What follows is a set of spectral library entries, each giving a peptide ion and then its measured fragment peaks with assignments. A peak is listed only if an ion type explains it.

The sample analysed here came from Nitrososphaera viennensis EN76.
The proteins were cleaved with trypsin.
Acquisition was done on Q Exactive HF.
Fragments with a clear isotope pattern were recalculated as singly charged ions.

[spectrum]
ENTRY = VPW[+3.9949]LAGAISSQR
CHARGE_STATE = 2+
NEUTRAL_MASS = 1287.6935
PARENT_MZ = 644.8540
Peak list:
101.071 ... 4.46 = imm Q, 159.092 ... 3.57 = imm W, 169.133 ... 17.41 = a2, 175.119 ... 9.34 = y1, 197.128 ... 14.75 = b2
288.134 ... 36.01 = internal-PW[+3.9949], 387.202 ... 14.11 = b3, 401.216 ... 23.83 = internal-PW[+3.9949]L, 460.213 ... 5.04 = y4-NH3, 472.255 ... 8.31 = internal-PW[+3.9949]LA
472.291 ... 7.84 = a4, 477.240 ... 13.07 = y4, 500.285 ... 8.77 = b4, 572.316 ... 5.06 = y5-H2O, 586.314 ... 3.77 = y11-H2O++
590.324 ... 11.09 = y5, 661.361 ... 9.65 = y6, 718.384 ... 68.07 = y7, 789.420 ... 100.00 = y8, 902.502 ... 56.35 = y9
1075.545 ... 6.23 = y10-NH3, 1092.575 ... 32.86 = y10, 1189.630 ... 17.47 = y11
Confidence: 90%

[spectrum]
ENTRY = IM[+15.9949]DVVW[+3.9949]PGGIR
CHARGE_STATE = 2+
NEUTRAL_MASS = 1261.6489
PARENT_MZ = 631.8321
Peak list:
171.113 ... 5.84 = internal-GI, 175.119 ... 9.69 = y1, 197.129 ... 8.60 = b2-CH4SO, 261.126 ... 16.55 = b2, 263.069 ... 16.10 = internal-M[+15.9949]D
312.155 ... 5.47 = b3-CH4SO, 362.137 ... 21.14 = internal-M[+15.9949]DV, 376.153 ... 44.12 = b3, 447.227 ... 14.34 = a4, 461.206 ... 5.04 = internal-M[+15.9949]DVV
475.222 ... 12.82 = b4, 482.272 ... 11.00 = y5-NH3, 499.298 ... 72.61 = y5, 599.828 ... 6.41 = prec-CH4SO++, 672.345 ... 11.31 = y6-NH3
689.371 ... 47.22 = y6, 788.441 ... 67.04 = y7, 887.507 ... 21.63 = y8, 1002.534 ... 100.00 = y9, 1149.568 ... 4.30 = y10
Confidence: 90%

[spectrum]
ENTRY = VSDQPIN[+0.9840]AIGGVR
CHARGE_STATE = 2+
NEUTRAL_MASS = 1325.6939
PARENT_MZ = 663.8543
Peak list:
101.071 ... 9.29 = imm Q, 159.113 ... 7.52 = a2, 175.119 ... 13.96 = y1, 187.108 ... 17.83 = b2, 284.124 ... 5.53 = b3-H2O
302.134 ... 8.90 = b3, 331.124 ... 11.24 = internal-SDQ, 388.229 ... 12.81 = y4, 430.193 ... 4.88 = b4, 449.260 ... 8.19 = y9++
501.314 ... 6.46 = y5, 572.351 ... 11.84 = y6, 687.377 ... 24.65 = y7, 800.464 ... 8.97 = y8, 897.515 ... 100.00 = y9
1140.594 ... 4.51 = y11, 1227.636 ... 4.80 = y12
Confidence: 99%